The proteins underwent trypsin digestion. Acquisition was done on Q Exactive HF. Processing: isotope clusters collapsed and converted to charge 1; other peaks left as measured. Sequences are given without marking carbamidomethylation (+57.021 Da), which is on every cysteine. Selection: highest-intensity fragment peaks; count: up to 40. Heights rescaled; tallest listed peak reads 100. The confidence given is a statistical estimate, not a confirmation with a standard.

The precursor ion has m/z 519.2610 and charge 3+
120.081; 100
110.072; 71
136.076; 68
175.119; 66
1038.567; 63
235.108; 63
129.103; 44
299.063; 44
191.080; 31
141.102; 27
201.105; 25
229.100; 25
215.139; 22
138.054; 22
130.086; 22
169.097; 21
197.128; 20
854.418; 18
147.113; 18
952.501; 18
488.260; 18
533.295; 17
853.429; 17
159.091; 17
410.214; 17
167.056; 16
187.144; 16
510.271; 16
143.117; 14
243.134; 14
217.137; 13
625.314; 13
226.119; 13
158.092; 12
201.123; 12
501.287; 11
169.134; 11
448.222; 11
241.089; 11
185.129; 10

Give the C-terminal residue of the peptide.
R, arginine.

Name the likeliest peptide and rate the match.
DFPMLVDLHQQGR, probability 99%

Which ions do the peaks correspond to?
120.081 is imm F, 110.072 is imm H, 175.119 is y1, 235.108 is a2, 952.501 is y8, 488.260 is y4, 533.295 is y9²⁺, 853.429 is y7, 625.314 is y5, 158.092 is y1-NH3

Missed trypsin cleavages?
No missed sites.

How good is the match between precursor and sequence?
Against the calculated m/z of 519.2610, the error is -0.1 ppm.

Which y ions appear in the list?
y1, y4, y5, y7, y8 and y9.

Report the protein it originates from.
S-(Hydroxymethyl)mycothiol dehydrogenase (SRIMR7_27450, A0ABY3Z6Y7), residues 314 to 326.